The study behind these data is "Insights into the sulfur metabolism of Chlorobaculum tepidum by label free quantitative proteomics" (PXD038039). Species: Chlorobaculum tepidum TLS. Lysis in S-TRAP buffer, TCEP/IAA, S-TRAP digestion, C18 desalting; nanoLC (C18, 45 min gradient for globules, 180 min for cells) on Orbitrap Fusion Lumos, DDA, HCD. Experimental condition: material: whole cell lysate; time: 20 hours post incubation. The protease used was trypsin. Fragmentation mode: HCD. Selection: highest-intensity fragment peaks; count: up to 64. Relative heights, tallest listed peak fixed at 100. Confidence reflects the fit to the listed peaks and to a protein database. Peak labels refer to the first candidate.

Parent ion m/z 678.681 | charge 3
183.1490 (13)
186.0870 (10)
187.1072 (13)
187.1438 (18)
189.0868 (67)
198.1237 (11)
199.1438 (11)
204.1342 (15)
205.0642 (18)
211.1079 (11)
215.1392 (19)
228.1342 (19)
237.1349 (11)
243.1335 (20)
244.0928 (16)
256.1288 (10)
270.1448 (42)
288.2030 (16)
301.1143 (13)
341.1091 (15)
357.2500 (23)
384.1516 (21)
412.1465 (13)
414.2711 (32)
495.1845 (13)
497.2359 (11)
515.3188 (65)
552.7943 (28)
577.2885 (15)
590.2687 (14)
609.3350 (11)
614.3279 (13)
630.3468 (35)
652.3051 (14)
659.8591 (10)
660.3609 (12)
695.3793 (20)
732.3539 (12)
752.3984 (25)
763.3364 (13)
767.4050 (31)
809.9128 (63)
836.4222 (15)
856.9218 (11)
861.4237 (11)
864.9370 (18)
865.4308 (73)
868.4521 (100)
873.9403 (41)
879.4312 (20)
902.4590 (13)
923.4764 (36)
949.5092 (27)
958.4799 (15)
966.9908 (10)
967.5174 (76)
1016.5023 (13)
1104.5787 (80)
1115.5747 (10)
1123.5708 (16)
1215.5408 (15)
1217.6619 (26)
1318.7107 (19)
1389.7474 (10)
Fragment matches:
y(3) +PLK 357.25
y(4) +G 414.27
y(5) +T 515.32
y(6) +D 630.35
y(7) +H 767.41
y(8) +T 868.45
y(9) +V 967.52
y(10) +H 1104.58
y(10)++ 552.79
y(11) +L 1217.66
y(11)++ 609.34
y(12) +T 1318.71
y(12)++ 659.86
y(13) +A 1389.75
y(13)++ 695.38
y(14)++ +N 752.40
y(15)++ +D 809.91
y(16)++ +Q 873.94
y(17)++ +V 923.48
y(18)++ +S 966.99
b(2) +TS 189.09
y(9)-H2O 949.51
y(16)-H2O++ 864.94
y(16)-NH3++ 865.43
y(18)-NH3++ 958.48
b(3)-H2O 270.14
internal NA 186.09
internal SV 187.11
internal TL-CO 187.14
internal TL 215.14
internal VQ 228.13
internal HV 237.13
internal QD 244.09
internal TGP 256.13
internal DNA 301.11
y(12)++ iso1 660.36
Proposed peptides:
1) TSVQDNATLHVTHDTGPLK	confident
Elemental formula: C86H140N26O31 | Monoisotopic mass: 2033.0178 Da | Share of listed intensity explained: 74% | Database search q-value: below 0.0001 | Protein: Acetyltransferase, CysE/LacA/LpxA/NodL family (CT1899, Q8KB90) | Residues: 48-66 | Protein's organism: Chlorobaculum tepidum